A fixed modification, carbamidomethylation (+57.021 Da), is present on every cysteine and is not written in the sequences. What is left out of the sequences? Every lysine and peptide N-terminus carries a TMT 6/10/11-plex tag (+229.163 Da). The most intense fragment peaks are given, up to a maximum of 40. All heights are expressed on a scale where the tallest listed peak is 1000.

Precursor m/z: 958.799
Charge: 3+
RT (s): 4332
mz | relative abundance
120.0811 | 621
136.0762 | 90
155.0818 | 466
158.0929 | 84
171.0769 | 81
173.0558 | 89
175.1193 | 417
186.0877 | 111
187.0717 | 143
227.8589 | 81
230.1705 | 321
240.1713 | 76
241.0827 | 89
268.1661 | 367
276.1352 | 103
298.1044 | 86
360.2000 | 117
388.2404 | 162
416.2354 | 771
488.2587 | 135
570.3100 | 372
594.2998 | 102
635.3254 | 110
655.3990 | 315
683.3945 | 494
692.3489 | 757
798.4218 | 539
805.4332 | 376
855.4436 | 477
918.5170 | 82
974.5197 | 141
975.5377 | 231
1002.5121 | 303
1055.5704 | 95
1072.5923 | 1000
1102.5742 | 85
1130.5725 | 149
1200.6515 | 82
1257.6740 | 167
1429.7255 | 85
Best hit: GEPGLDGFQGEEGDGGAPGLIGFQGQR (high)
Elemental formula: C121[13C]4H189N34[15N]O43 | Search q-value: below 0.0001 | Species: Drosophila melanogaster | Neutral mass: 2873.375 Da
Assignments: y1 175.1193, y3 360.2000, y4 488.2587, y5 635.3254, y6 692.3489, y7 805.4332, y8 918.5170, y9 975.5377, y10 1072.5923, y12 1200.6515, y13 1257.6740, y15 1429.7255, b2 416.2354, b4 570.3100, b5 683.3945, b6 798.4218, b7 855.4436, b8 1002.5121, b9 1130.5725, y1-17 158.0929, y10-17 1055.5704, a2 388.2404, a5 655.3990, a8 974.5197, a9 1102.5742, int. PG 155.0818, int. DG 173.0558, int. QG 186.0877, int. GE 187.0717, int. PGL 268.1661, int. FQ 276.1352, imm. F 120.0811, tag ion 230.1705

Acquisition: The sample was taken from Drosophila melanogaster. The sample: extract: iPOND streptavidin pull-down of EdU-labelled nascent chromatin; multiplexed conditions: EdU pulse and thymidine chase replicates. Protein cleavage by trypsin. Fragmentation was carried out by HCD.